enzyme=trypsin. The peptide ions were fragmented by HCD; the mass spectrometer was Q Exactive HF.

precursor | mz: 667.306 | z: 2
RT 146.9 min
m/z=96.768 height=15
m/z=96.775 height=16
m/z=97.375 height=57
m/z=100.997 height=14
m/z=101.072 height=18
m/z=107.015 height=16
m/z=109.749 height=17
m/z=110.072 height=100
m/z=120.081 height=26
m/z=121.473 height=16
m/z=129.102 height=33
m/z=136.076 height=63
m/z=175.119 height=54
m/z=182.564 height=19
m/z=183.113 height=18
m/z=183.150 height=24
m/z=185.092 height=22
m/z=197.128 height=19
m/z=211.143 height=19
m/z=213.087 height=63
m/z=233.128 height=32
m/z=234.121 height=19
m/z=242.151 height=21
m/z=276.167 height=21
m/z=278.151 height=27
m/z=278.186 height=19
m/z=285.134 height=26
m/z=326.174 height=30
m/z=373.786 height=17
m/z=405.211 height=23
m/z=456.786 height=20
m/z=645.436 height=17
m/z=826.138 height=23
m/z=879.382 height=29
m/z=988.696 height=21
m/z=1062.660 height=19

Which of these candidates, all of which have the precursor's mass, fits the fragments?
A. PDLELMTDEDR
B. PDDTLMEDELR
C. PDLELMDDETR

It is C, PDLELMDDETR. The b and y ion matches total 4 for A, 2 for B and 6 for C.

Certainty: confident
Peak annotations: 175.119 is y1, 276.167 is y2, 405.211 is y3, 879.382 is y7, 213.087 is b2, 326.174 is b3, 185.092 is a2